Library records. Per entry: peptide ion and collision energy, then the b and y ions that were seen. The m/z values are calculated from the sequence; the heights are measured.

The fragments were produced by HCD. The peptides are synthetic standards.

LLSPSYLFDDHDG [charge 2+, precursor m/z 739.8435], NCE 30
<peaks>
227.175  100 b2
314.207  37 b3
328.125  20 y3
443.152  23 y4
558.179  28 y5
583.243  95 y10²⁺
626.759  49 y11²⁺
705.247  71 y6
818.332  58 y7
981.395  39 y8
1068.427  46 y9
1165.480  87 y10
1252.512  78 y11
1365.596  4 y12
</peaks>

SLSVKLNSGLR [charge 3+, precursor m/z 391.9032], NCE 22
<peaks>
201.123  11 b2
394.243  15 y7²⁺
432.257  2 y4
443.777  5 y8²⁺
487.293  100 y9²⁺
543.835  3 y10²⁺
546.299  4 y5
659.383  6 y6
787.478  3 y7
</peaks>

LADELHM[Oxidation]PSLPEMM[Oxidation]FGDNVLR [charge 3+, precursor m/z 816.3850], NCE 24
<peaks>
175.119  8 y1
185.128  6 b2
288.203  5 y2
300.155  3 b3
387.271  1 y3
410.719  2 y7²⁺
429.198  2 b4
484.237  6 y8²⁺
501.314  8 y4
505.734  9 b9²⁺
542.282  2 b5
549.757  12 y9²⁺
562.276  4 b10²⁺
610.803  2 b11²⁺
616.341  5 y5
662.805  100 y11²⁺
673.363  30 y6
675.324  9 b12²⁺
679.341  4 b6
719.347  5 y12²⁺
740.844  7 b13²⁺
811.389  7 y14²⁺
814.362  9 b14²⁺
820.431  34 y7
826.376  16 b7
887.896  2 b15²⁺
953.436  2 y16²⁺
967.467  19 y8
1010.461  11 b9
1074.500  1 y18²⁺
1080.476  2 b19²⁺
1098.507  10 y9
1123.545  50 b10
1132.013  5 y19²⁺
1167.532  1 y20²⁺
1227.550  5 y10
1324.602  21 y11
1349.641  7 b12
1480.681  2 b13
</peaks>

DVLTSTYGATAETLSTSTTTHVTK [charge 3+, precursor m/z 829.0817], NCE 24
<peaks>
147.113  2 y1
215.103  92 b2
248.160  8 y2
328.187  45 b3
347.229  5 y3
429.234  39 b4
484.288  7 y4
516.266  4 b5
531.775  2 y10²⁺
585.336  4 y5
617.314  2 b6
638.841  1 y12²⁺
686.383  4 y6
703.362  1 y13²⁺
738.881  5 y14²⁺
780.377  2 b7
787.431  6 y7
789.404  12 y15²⁺
824.923  14 y16²⁺
853.434  73 y17²⁺
874.463  12 y8
934.965  61 y18²⁺
975.511  13 y9
985.489  39 y19²⁺
1029.005  91 y20²⁺
1062.543  38 y10
1079.529  100 y21²⁺
1080.521  67 b11
1119.542  2 b22²⁺
1136.071  40 y22²⁺
1175.627  11 y11
1276.674  11 y12
1405.717  9 y13
1476.754  6 y14
1577.802  6 y15
1705.860  4 y17
</peaks>

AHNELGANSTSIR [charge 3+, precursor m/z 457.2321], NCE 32
<peaks>
175.119  43 y1
209.103  68 b2
288.203  24 y2
311.651  5 b6²⁺
323.146  26 b3
375.235  100 y3
452.189  82 b4
476.283  69 y4
563.315  88 y5
565.273  24 b5
622.294  73 b6
677.358  54 y6
693.331  32 b7
748.395  6 y7
805.416  15 y8
807.374  8 b8
</peaks>

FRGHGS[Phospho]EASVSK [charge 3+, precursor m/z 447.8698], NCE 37
<peaks>
147.113  82 y1
234.145  100 y2
249.632  51 b4²⁺
278.143  29 b5²⁺
304.177  9 b2
333.213  20 y3
361.198  10 b3
361.642  7 b6²⁺
420.245  31 y4
426.163  13 b7²⁺
461.682  14 b8²⁺
491.206  3 y9²⁺
491.282  25 y5
498.257  48 b4
505.198  7 b9²⁺
555.279  30 b5
620.325  7 y6
</peaks>

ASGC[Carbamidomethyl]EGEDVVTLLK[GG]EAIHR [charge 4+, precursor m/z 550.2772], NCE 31
<peaks>
159.076  7 b2
175.119  7 y1
312.178  11 y2
313.174  1 y5²⁺
365.221  1 y8³⁺
376.129  4 b4
398.903  4 y9³⁺
425.262  6 y3
431.926  4 y10³⁺
434.243  10 y6²⁺
490.785  31 y7²⁺
496.299  7 y4
505.171  6 b5
547.327  29 y8²⁺
562.193  4 b6
597.851  100 y9²⁺
625.342  14 y5
647.385  70 y10²⁺
661.670  3 y16³⁺
691.235  5 b7
696.920  10 y11²⁺
754.433  19 y12²⁺
806.262  31 b8
818.954  3 y13²⁺
847.465  10 y14²⁺
867.480  10 y6
905.331  14 b9
911.987  8 y15²⁺
980.564  7 y7
1004.399  1 b10
1093.648  2 y8
1194.695  2 y9
</peaks>